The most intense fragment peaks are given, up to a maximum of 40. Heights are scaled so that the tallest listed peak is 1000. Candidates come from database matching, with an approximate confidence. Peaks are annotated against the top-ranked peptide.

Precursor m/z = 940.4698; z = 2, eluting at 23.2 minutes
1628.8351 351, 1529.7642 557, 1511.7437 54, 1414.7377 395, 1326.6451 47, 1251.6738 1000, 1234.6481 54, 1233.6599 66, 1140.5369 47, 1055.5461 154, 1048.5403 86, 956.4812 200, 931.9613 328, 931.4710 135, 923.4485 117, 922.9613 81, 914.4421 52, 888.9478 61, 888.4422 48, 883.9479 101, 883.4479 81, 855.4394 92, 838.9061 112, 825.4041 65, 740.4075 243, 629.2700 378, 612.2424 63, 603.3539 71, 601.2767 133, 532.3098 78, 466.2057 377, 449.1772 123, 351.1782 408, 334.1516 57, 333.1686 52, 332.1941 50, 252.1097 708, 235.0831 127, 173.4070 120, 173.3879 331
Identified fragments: y3 332.1941; y5 532.3098; y6 603.3539; y7 740.4075; y8 855.4394; y9 956.4812; y10 1055.5461; y12 1251.6738; y13 1414.7377; y14 1529.7642; y15 1628.8351; y16^2+ 883.4479; b2 252.1097; b3 351.1782; b4 466.2057; b5 629.2700; b10 1140.5369; b15^2+ 838.9061; y12-H2O 1233.6599; y12-NH3 1234.6481; y14-H2O 1511.7437; b2-NH3 235.0831; b3-H2O 333.1686; b3-NH3 334.1516; b4-NH3 449.1772; b5-NH3 612.2424; a5 601.2767; parent-H2O^2+ 931.4710; parent-NH3^2+ 931.9613; y16^2+ isotope 883.9479
First choice: NHVDYPVVTDHASLQGK (99%)
PTMs: none | Chemical formula: C82H126N24O27 | Monoisotopic mass: 1878.9224 Da | Precursor error: +1.4 ppm | Matched intensity: 87% | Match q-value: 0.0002 | Protein: Thiol-disulfide oxidoreductase ResA (resA, A0A0D8FRP4) | Neutral mass: 1878.925 Da | Order not fixed by the main ion series: P6-V7, S13-L14, G16-K17

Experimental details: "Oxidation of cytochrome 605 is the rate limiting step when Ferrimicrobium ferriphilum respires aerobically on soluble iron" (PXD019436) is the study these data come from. Sample organism: Ferrimicrobium acidiphilum DSM 19497. Conditions of this sample: run type: fraction series; strain: DSM 19497; material: cells; fraction: basic reverse phase fraction 07. Protein digestion was performed with trypsin. Instrument used: Orbitrap Fusion. Fragmentation used: HCD.